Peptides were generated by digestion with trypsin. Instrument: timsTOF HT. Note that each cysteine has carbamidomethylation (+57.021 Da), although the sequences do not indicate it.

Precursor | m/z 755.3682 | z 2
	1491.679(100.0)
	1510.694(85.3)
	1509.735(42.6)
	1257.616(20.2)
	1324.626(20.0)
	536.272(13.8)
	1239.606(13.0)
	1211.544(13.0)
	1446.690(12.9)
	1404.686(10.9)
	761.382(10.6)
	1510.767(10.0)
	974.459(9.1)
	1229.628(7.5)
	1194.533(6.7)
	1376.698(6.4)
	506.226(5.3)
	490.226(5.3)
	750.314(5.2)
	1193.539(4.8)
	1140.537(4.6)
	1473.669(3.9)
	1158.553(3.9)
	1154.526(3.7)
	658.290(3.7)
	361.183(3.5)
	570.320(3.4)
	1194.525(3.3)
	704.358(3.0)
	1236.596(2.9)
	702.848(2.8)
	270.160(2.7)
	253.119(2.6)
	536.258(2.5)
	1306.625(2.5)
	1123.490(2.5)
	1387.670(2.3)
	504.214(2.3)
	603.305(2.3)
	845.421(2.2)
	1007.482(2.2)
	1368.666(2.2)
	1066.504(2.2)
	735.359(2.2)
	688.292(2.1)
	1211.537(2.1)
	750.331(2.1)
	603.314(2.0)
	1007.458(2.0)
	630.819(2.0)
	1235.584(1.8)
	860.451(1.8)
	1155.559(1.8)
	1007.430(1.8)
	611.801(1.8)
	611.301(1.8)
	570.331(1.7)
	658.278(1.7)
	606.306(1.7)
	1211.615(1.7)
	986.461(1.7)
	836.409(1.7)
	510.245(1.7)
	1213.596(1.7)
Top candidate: TSKPGVSGMEPSVFS
Estimated probability: 0.99
Modifications: none
Molecular formula: C65H104N16O23S
Precursor mass error: +2.5 ppm
Share of listed intensity explained: 31%
Bond coverage: 8 of 14
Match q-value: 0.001
Source protein: Uncharacterized protein (A0A6M4B9T0)
Location: 607-621
Neutral mass: 1508.722 Da
Cleavage: one end was not made by the enzyme
Peak labels:
	1491.679(100.0) ?
	1510.694(85.3) ?
	1509.735(42.6) precursor
	1257.616(20.2) b13
	1324.626(20.0) ?
	536.272(13.8) y5
	1239.606(13.0) b13-H2O
	1211.544(13.0) ?
	1446.690(12.9) ?
	1404.686(10.9) b14
	761.382(10.6) ?
	1510.767(10.0) ?
	974.459(9.1) b10
	1229.628(7.5) a13
	1194.533(6.7) y12 13C
	1376.698(6.4) a14
	506.226(5.3) ?
	490.226(5.3) ?
	750.314(5.2) ?
	1193.539(4.8) y12
	1140.537(4.6) b12-H2O
	1473.669(3.9) ?
	1158.553(3.9) b12
	1154.526(3.7) ?
	658.290(3.7) ?
	361.183(3.5) ?
	570.320(3.4) b6
	1194.525(3.3) ?
	704.358(3.0) ?
	1236.596(2.9) ?
	702.848(2.8) b14++
	270.160(2.7) ?
	253.119(2.6) y2
	536.258(2.5) b11++
	1306.625(2.5) ?
	1123.490(2.5) ?
	1387.670(2.3) b14-NH3
	504.214(2.3) ?
	603.305(2.3) ?
	845.421(2.2) b9
	1007.482(2.2) ?
	1368.666(2.2) ?
	1066.504(2.2) ?
	735.359(2.2) ?
	688.292(2.1) ?
	1211.537(2.1) ?
	750.331(2.1) ?
	603.314(2.0) ?
	1007.458(2.0) ?
	630.819(2.0) ?
	1235.584(1.8) ?
	860.451(1.8) ?
	1155.559(1.8) ?
	1007.430(1.8) ?
	611.801(1.8) ?
	611.301(1.8) ?
	570.331(1.7) ?
	658.278(1.7) ?
	606.306(1.7) ?
	1211.615(1.7) ?
	986.461(1.7) ?
	836.409(1.7) ?
	510.245(1.7) ?
	1213.596(1.7) ?